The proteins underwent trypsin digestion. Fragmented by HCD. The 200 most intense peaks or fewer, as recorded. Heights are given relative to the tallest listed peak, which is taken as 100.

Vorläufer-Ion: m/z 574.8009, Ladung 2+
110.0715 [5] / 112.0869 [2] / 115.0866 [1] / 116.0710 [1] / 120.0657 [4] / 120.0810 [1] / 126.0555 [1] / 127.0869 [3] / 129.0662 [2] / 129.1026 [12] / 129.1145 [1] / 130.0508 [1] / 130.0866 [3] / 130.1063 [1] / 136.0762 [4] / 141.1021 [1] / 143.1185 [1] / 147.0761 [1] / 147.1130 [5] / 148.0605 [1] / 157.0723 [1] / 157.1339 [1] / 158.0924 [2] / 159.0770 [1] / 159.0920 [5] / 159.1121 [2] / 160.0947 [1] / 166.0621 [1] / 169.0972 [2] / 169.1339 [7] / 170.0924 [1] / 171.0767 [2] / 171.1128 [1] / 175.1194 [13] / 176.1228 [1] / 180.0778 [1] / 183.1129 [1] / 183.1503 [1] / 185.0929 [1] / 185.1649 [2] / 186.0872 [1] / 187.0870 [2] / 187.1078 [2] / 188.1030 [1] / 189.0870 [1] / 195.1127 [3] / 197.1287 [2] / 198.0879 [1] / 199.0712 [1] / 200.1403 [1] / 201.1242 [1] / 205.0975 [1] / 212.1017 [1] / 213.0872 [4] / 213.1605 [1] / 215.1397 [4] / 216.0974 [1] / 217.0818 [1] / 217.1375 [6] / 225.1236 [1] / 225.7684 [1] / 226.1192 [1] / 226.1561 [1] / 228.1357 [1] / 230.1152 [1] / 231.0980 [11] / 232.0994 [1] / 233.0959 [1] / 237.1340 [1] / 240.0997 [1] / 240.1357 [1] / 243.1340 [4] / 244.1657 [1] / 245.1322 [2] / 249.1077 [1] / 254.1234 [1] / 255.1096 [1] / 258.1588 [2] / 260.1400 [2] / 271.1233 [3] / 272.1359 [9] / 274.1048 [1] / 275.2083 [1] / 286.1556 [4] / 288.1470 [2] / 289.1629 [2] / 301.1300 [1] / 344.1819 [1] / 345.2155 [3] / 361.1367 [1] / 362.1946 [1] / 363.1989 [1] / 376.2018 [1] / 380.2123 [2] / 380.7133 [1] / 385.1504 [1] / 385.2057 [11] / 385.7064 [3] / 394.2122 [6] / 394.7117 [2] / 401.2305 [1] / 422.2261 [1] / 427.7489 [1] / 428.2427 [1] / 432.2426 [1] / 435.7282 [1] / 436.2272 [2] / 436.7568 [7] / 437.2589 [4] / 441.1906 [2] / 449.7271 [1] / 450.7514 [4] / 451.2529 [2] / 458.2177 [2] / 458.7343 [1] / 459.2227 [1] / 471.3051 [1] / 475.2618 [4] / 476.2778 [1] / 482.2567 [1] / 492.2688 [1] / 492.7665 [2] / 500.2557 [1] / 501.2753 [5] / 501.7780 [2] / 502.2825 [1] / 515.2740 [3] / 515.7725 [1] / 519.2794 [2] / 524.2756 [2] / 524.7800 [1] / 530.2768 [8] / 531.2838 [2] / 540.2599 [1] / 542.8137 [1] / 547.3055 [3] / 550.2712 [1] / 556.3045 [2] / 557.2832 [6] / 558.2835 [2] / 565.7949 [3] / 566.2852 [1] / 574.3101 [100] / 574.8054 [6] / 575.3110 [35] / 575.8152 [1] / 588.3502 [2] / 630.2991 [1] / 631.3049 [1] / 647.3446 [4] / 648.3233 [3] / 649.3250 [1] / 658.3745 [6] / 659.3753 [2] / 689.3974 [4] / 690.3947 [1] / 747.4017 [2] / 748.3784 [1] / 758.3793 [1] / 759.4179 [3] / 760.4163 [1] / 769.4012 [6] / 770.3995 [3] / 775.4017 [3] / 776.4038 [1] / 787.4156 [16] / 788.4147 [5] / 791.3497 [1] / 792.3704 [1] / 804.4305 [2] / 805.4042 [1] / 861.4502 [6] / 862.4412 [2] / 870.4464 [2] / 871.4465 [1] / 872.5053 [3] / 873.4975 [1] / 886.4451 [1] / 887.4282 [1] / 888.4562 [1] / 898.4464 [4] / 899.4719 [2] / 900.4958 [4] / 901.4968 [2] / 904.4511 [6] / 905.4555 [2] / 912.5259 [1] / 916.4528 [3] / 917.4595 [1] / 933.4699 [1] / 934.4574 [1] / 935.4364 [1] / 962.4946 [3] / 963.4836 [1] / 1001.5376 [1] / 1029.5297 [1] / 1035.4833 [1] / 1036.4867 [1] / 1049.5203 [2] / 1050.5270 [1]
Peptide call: VSTGDTISVNR
Posterior probability: 99%
Mods: none | Chemical formula: C46H81N15O19 | Monoisotopic mass: 1147.5833 Da | Matched intensity: 13% | Backbone bonds with an ion: 9 of 10 | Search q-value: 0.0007 | Precursor neutral mass: 1147.587 Da
Peaks accounted for:
R-NH3 immonium	112.0869
R immonium	129.1145
y1-NH3	158.0924
a2	159.1121
b2-H2O	169.0972
y1	175.1194
y1 isotope	176.1228
b2	187.1078
y2-NH3	272.1359
y2	289.1629
y8-H2O++	422.2261
y4	475.2618
precursor-H2O++	565.7949
precursor-NH3++	566.2852
precursor++	574.8054
y5	588.3502
y6	689.3974
y6 isotope	690.3947
y7	804.4305
y8	861.4502
y9	962.4946
y10	1049.5203
y10 isotope	1050.5270